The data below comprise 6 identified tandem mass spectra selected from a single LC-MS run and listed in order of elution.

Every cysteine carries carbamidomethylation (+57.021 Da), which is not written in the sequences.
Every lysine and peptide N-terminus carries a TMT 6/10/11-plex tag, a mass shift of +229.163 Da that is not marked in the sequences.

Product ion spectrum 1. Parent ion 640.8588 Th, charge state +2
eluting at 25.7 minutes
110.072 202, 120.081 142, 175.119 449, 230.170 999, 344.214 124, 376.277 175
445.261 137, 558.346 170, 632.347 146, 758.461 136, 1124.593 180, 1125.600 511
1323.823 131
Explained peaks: immonium F 120.081, y_1 175.119, whole tag 230.170, b_1 344.214, b_2 445.261, b_3 558.346, precursor-NH3++ 632.347, b_5 758.461
Match: NTIVTSFNR
Estimated probability: 0.99
Mods: only the fixed ones
Elemental formula: C53[13C]4H94N15[15N]O17
Organism: Danio rerio

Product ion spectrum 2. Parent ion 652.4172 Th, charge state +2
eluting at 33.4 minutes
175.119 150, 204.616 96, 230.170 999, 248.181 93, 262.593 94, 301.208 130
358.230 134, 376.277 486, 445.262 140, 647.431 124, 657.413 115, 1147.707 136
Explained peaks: whole tag 230.170, b_1 358.230, y_1 376.277, b_2 445.262, y_4 647.431, b_4 657.413
Match: QSVISAIK
Estimated probability: 0.99
Mods: only the fixed ones
Elemental formula: C53[13C]8H108N12[15N]2O16
Organism: Danio rerio

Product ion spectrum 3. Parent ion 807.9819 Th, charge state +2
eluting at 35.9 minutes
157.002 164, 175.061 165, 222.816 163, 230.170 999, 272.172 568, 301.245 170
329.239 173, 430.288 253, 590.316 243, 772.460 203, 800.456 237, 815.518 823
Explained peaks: whole tag 230.170, a_1 301.245, b_1 329.239, b_2 430.288, b_3 590.316, a_5 772.460, b_5 800.456, y_6 815.518
Match: VTCPIPVVSGK
Estimated probability: 0.90
Mods: only the fixed ones
Elemental formula: C67[13C]8H129N15[15N]2O19S
Organism: Danio rerio

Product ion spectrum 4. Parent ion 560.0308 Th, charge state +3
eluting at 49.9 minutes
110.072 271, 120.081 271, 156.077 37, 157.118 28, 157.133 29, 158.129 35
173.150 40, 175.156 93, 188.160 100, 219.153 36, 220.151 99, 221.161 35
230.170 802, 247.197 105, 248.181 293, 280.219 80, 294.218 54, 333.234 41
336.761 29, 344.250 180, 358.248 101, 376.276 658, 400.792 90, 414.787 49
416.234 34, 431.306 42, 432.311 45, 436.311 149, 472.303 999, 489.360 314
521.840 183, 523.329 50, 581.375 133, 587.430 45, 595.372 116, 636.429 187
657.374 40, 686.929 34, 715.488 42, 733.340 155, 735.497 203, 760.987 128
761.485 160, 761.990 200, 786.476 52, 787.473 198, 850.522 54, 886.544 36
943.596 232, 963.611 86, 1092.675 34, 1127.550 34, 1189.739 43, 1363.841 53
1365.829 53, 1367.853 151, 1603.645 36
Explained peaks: immonium F 120.081, whole tag 230.170, b_1++ 294.218, b_2++ 358.248, y_1 376.276, b_3++ 414.787, b_4++ 472.303, y_2 489.360, b_5++ 521.840, b_1 587.430, b_6++ 595.372, y_3 636.429, b_2 715.488, y_4 735.497, y_5 850.522, b_4 943.596, y_6 963.611, b_6 1189.739
Match: KQLDVFIK
Estimated probability: 0.99
Mods: only the fixed ones
Elemental formula: C71[13C]12H139N14[15N]3O18
Organism: Danio rerio

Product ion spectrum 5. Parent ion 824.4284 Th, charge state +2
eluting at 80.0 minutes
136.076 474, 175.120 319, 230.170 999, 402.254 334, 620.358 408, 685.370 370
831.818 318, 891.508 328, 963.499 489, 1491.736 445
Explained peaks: immonium Y 136.076, y_1 175.120, whole tag 230.170, b_2 402.254, b_4 620.358, y_5 685.370, b_7 963.499
Match: TAAFVEDLAYYR
Estimated probability: 0.90
Mods: only the fixed ones
Elemental formula: C74[13C]4H115N16[15N]O22
Organism: Danio rerio

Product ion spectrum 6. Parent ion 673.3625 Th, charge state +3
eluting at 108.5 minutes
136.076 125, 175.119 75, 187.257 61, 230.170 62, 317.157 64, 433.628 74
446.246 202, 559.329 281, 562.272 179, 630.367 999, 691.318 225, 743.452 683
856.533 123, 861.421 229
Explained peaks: y_1 175.119, whole tag 230.170, b_2 446.246, b_3 559.329, y_4 562.272, b_4 630.367, y_5 691.318, b_5 743.452, b_6 856.533, y_7 861.421
Match: ESLAILAETGLENSWR
Estimated probability: 0.99
Mods: only the fixed ones
Elemental formula: C86[13C]4H145N22[15N]O29
Organism: Danio rerio

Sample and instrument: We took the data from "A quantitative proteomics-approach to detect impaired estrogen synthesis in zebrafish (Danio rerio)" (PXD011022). The biological source of the sample is Danio rerio. Conditions of this sample: material: liver; time: 21 days exposure. The enzyme used for digestion was trypsin. The mass spectrometer used for acquisition was Q Exactive.